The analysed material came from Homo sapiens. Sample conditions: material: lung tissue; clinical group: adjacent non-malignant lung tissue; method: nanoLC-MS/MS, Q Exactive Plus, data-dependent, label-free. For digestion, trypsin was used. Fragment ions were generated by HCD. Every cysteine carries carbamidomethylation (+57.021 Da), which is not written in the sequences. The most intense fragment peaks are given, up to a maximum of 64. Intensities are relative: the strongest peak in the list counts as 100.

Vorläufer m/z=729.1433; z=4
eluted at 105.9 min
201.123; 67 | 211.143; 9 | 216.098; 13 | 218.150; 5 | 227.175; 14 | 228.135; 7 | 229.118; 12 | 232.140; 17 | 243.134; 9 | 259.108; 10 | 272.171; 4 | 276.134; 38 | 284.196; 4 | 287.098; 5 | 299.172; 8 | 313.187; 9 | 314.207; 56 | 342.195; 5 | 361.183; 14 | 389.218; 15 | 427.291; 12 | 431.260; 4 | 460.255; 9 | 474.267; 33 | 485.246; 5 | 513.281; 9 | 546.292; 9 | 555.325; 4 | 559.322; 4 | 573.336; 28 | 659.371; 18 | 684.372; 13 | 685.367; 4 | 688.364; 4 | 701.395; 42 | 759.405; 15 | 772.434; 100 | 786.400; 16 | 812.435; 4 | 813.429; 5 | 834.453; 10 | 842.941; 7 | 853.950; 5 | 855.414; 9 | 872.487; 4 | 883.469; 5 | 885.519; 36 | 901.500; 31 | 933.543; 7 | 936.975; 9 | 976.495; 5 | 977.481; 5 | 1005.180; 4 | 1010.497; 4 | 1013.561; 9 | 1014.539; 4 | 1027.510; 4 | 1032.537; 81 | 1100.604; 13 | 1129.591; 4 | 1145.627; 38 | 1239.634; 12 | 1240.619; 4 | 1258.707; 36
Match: FQLAVEALEQEKQGLQSQIAQVLEGR with an M+1 precursor, probability 0.90
Modifications: none | Share of listed intensity explained: 57% | Bonds covered: 19 of 25 | Protein match: Nestin (NES, P48681) | Position in protein: 260-285 | Species: Homo sapiens | Precursor neutral mass: 2912.544 Da (M+1 peak)
Matched peaks: 232.140 y2 +GR | 361.183 y3 +E | 474.267 y4 +L | 573.336 y5 +V | 701.395 y6 +Q | 772.434 y7 +A | 885.519 y8 +I | 1013.561 y9 +Q | 1100.604 y10 +S | 276.134 b2 +FQ | 389.218 b3 +L | 460.255 b4 +A | 559.322 b5 +V | 688.364 b6 +E | 759.405 b7 +A | 872.487 b8 +L | 1129.591 b10 +EQ | 786.400 b14++ | 842.941 b15++ +L | 555.325 y5-H2O | 684.372 y6-NH3 | 342.195 y6-H2O++ | 259.108 b2-NH3 | 1240.619 b11-H2O | 201.123 internal-VE-CO | 216.098 internal-QS | 228.135 internal-QV | 229.118 internal-VE | 243.134 internal-LE | 284.196 internal-LAV | 299.172 internal-QGL | 313.187 internal-QLA